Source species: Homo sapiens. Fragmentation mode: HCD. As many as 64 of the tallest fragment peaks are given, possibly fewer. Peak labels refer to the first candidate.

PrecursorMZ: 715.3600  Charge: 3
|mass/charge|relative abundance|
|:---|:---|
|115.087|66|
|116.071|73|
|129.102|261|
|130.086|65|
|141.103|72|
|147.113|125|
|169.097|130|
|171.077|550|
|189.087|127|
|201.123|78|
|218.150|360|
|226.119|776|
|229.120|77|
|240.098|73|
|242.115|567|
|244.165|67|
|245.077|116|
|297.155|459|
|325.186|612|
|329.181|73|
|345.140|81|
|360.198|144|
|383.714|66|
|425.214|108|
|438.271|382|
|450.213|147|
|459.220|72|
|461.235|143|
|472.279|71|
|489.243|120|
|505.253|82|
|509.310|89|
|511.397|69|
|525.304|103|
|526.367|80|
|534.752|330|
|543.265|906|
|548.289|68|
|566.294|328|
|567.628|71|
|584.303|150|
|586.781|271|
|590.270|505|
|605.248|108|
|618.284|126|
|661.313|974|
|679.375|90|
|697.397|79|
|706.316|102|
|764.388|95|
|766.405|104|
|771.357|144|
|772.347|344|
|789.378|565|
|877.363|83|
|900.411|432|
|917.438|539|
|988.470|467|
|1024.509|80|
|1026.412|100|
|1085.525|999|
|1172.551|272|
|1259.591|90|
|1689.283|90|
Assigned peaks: 147.113 y1 | 218.150 y2 | 461.235 y4 | 661.313 y6 | 789.378 y7 | 917.438 y8 | 459.220 y8^2 | 988.470 y9 | 1085.525 y10 | 543.265 y10^2 | 1172.551 y11 | 586.781 y11^2 | 1259.591 y12 | 189.087 b2 | 584.303 b6 | 697.397 b7 | 129.102 y1-18 | 130.086 y1-17 | 201.123 y2-17 | 329.181 y3-18 | 771.357 y7-18 | 772.347 y7-17 | 900.411 y8-17 | 450.213 y8-18^2 | 534.752 y10-17^2 | 171.077 b2-18 | 242.115 b3-18 | 566.294 b6-18 | 679.375 b7-18 | 766.405 b8-18 | 141.103 internal AP-28 | 169.097 internal AP | 226.119 internal PQ | 297.155 internal APQ | 325.186 internal PQV | 425.214 internal PAQQ | 438.271 internal PQVL | 525.304 internal PQVLS
Matches:
  STAPQVLSTSSPAQQAENEAK	90%
Theoretical neutral mass: 2143.0393 Da
Explained intensity: 82%
Backbone bonds with an ion: 13 of 20
Protein: NSFL1 cofactor p47 (NSFL1C, Q9UNZ2)
Residues: 262-282
Species: Homo sapiens
Measured neutral mass: 2143.058 Da
Stretches of unproven order: S1-T2, A3-V6, S8-T9, A16-E17, N18-E19